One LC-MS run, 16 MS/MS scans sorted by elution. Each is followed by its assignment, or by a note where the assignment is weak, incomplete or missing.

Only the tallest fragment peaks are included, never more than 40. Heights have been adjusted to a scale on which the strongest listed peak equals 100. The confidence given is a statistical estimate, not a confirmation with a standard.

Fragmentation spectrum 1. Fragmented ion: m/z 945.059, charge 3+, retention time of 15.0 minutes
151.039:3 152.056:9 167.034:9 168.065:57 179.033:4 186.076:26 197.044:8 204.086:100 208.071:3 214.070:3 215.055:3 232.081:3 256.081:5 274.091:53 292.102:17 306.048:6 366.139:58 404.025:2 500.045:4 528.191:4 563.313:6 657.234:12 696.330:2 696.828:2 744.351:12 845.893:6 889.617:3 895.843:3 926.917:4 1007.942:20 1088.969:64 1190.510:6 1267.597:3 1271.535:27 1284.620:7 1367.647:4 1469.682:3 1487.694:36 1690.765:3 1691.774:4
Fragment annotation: none
Proposed peptide: no reliable match

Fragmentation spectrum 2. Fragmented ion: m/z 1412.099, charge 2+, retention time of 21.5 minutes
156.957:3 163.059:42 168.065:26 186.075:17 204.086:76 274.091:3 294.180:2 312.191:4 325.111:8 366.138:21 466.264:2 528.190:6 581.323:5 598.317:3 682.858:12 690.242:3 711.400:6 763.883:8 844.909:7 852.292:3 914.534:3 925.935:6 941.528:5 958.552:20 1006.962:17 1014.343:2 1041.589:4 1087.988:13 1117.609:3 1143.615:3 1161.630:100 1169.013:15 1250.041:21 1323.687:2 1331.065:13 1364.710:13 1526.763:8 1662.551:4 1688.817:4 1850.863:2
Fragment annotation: 312.19 b_3; 598.32 b_6; 711.40 b_7; 294.18 b_3-H2O; 466.26 b_5-H2O; 168.07 HexNAc-2H2O; 186.08 HexNAc-H2O; 204.09 HexNAc; 366.14 HexHexNAc; 528.19 Hex2HexNAc; 581.32 Y1^2; 682.86 Y2^2; 763.88 Y3^2; 844.91 Y4^2; 925.94 Y5^2; 958.55 Y0; 1161.63 Y1; 1364.71 Y2; 1526.76 Y3; 1688.82 Y4; 1850.86 Y5
Proposed peptide: TPLTANITK plus an N-glycan near 1865 Da; its composition is open
Reliability: 0.90
Not ruled out: none in contention

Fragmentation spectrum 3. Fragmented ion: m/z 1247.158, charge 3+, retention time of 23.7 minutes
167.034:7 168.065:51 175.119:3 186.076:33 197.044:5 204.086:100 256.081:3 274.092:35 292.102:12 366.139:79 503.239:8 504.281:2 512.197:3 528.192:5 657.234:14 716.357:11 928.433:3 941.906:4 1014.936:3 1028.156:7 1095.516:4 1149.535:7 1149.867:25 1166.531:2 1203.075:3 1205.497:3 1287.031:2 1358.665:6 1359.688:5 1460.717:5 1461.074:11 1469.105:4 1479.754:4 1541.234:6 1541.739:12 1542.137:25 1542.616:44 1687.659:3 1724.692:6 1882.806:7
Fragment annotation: none
Proposed peptide: no confident match

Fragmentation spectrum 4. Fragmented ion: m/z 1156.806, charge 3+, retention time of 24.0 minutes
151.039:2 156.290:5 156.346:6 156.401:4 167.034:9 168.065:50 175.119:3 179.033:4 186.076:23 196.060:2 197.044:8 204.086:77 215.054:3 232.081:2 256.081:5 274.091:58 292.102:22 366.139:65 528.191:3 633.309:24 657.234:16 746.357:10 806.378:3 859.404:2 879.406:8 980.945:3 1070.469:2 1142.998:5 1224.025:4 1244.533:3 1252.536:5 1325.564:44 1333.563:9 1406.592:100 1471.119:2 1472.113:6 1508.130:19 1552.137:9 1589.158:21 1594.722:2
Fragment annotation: none
Proposed peptide: unidentified

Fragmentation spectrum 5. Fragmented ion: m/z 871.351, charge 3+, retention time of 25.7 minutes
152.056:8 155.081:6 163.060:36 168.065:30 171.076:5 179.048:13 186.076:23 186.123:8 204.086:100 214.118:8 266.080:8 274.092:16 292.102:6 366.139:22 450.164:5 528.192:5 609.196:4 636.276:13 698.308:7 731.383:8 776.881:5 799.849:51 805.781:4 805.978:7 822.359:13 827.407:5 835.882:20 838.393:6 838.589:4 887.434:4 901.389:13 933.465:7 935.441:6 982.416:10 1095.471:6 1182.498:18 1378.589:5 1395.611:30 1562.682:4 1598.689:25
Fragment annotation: 636.28 y_5; 822.36 y_6; 935.44 y_7; 1095.47 y_8; 1182.50 y_9; 214.12 b_2; 186.12 a_2; 168.07 HexNAc-2H2O; 186.08 HexNAc-H2O; 204.09 HexNAc; 366.14 HexHexNAc; 528.19 Hex2HexNAc; 698.31 Y0^2; 799.85 Y1^2; 901.39 Y2^2; 982.42 Y3^2; 1395.61 Y0; 1598.69 Y1
Proposed peptide: NVSC[Carbamidomethyl]LWC[Carbamidomethyl]NTNK carrying about 1216 Da of N-glycan of unsettled composition
Reliability: 0.90
Not ruled out: none in contention

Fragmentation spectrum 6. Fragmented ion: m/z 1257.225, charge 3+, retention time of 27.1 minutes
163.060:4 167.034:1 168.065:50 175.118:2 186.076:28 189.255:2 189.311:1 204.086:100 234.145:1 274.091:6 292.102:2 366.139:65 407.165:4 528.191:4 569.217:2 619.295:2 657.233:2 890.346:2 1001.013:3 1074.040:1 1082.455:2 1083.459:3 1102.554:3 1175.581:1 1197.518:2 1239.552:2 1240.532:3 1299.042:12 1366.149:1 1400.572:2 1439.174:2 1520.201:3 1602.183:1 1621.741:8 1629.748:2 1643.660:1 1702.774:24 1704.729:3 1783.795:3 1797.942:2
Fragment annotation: none
Proposed peptide: no reliable match

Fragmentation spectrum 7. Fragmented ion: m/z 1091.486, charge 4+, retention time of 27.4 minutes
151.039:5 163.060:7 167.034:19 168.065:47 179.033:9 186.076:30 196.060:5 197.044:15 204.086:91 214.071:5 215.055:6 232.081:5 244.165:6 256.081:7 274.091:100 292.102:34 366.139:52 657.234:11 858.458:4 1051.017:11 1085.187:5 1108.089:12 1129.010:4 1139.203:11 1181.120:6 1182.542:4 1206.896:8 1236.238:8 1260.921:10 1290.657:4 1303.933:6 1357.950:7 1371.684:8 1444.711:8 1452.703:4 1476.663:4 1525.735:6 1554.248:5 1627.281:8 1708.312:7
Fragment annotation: none
Proposed peptide: unassigned

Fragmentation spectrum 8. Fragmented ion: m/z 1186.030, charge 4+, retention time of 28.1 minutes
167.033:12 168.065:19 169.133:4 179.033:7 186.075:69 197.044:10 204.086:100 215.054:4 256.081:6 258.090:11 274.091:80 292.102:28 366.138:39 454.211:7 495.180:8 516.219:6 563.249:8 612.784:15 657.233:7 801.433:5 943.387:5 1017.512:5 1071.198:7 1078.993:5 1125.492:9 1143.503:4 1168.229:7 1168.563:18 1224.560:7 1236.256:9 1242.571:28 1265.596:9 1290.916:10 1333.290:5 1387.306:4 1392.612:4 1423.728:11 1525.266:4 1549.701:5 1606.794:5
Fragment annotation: none
Proposed peptide: not identified

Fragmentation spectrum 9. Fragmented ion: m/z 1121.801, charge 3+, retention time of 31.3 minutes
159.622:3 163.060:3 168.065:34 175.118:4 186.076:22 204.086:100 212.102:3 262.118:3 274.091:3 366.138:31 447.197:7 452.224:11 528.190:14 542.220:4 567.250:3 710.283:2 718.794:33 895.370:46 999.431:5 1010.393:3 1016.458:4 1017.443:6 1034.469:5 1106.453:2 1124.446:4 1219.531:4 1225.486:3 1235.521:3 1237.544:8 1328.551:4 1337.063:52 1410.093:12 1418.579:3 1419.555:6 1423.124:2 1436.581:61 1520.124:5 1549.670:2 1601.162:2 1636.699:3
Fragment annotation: 175.12 y_1; 452.22 y_3; 567.25 y_4; 895.37 y_7; 1010.39 y_8; 1124.45 y_9; 1225.49 y_10; 1436.58 y_12; 718.79 y_12^2; 1549.67 y_13; 1636.70 y_14; 262.12 b_2; 447.20 b_4; 1034.47 b_9; 1418.58 y_12-H2O; 1419.56 y_12-NH3; 710.28 y_12-NH3^2; 1016.46 b_9-H2O; 1017.44 b_9-NH3; 168.07 HexNAc-2H2O; 186.08 HexNAc-H2O; 204.09 HexNAc; 366.14 HexHexNAc; 528.19 Hex2HexNAc; 1235.52 Y0^2; 1337.06 Y1^2; 212.10 PN internal; 542.22 PNTND internal
Proposed peptide: NFNASWNSIPNTNDPC[Carbamidomethyl]ADNYR, glycosylated (about 892 Da of glycan, composition uncertain), taking the precursor as the M+1 isotope peak
Reliability: 0.90
Not ruled out: none in contention

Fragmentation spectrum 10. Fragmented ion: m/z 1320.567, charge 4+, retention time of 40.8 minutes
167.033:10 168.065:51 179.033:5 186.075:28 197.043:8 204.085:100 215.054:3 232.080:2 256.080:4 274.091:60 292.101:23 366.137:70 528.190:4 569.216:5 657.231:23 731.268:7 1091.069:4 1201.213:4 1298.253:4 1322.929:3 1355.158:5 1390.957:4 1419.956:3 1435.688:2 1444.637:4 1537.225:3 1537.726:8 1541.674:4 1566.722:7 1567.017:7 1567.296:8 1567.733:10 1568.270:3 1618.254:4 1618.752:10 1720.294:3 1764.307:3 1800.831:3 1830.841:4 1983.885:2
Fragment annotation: none
Proposed peptide: no peptide assigned

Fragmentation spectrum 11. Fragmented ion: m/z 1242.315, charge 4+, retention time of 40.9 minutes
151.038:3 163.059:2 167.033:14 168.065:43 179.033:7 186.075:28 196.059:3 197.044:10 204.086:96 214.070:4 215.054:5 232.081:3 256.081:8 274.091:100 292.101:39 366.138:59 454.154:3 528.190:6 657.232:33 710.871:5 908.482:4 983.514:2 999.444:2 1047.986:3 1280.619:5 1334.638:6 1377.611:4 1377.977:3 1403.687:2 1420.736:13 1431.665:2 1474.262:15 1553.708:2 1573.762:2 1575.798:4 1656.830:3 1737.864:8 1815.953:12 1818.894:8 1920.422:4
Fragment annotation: none
Proposed peptide: unknown

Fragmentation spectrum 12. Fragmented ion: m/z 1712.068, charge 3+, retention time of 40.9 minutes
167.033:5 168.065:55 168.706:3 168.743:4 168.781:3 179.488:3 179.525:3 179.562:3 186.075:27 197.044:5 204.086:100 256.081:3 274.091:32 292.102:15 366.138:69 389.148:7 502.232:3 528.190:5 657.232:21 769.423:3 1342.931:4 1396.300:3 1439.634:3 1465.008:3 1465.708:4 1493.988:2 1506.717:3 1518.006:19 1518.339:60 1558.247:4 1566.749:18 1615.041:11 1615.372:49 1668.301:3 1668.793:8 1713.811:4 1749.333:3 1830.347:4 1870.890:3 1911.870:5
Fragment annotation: none
Proposed peptide: no reliable match

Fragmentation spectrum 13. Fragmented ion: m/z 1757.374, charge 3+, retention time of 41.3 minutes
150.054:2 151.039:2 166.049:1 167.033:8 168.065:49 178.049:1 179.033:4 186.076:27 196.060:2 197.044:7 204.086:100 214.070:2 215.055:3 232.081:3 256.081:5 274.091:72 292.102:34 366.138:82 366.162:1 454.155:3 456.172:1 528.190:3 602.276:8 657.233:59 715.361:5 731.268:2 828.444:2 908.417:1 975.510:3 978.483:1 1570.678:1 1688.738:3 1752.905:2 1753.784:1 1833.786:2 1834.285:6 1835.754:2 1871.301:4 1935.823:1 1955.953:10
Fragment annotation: 602.28 y_5; 715.36 y_6; 828.44 y_7; 975.51 y_8; 908.42 b_9-NH3; 168.07 HexNAc-2H2O; 186.08 HexNAc-H2O; 204.09 HexNAc; 274.09 NeuAc-H2O; 292.10 NeuAc; 366.14 HexHexNAc; 528.19 Hex2HexNAc; 657.23 HexHexNAcNeuAc; 978.48 Y1^2; 1752.91 Y0; 1955.95 Y1; 456.17 PDQD internal
Proposed peptide: YTGN[Glycan:HexNAc6Hex7NeuAc4]ASALFILPDQDK
Reliability: 0.90
Not ruled out: none in contention
Modifications: an N-glycan of composition HexNAc6Hex7NeuAc4 on N4

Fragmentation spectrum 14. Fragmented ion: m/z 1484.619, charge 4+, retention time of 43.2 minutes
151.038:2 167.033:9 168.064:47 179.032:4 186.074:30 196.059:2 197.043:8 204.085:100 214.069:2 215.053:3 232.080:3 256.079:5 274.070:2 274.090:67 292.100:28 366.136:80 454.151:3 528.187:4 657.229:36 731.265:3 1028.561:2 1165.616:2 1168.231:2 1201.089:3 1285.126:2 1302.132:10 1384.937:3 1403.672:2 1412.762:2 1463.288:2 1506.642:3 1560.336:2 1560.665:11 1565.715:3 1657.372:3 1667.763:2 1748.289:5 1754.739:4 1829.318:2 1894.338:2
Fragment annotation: none
Proposed peptide: no peptide assigned

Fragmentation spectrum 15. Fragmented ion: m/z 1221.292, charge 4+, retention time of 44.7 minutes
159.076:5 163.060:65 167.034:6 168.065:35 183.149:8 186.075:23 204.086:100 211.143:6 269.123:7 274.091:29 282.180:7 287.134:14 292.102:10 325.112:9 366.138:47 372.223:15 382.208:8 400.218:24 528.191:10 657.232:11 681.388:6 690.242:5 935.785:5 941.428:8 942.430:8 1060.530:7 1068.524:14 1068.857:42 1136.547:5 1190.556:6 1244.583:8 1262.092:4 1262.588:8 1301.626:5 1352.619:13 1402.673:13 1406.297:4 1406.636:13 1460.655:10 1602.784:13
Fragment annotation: none
Proposed peptide: no confident match

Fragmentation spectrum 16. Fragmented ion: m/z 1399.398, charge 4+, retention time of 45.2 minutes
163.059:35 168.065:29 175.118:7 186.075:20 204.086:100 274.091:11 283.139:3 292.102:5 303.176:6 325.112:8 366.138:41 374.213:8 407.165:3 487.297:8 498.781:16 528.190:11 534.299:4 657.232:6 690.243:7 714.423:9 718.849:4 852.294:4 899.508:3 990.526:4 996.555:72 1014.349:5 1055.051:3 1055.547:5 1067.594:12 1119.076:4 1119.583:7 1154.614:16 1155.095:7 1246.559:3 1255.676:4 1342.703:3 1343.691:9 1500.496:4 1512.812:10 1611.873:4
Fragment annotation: none
Proposed peptide: unassigned

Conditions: Digestion was done with trypsin. Peptides were fragmented with HCD.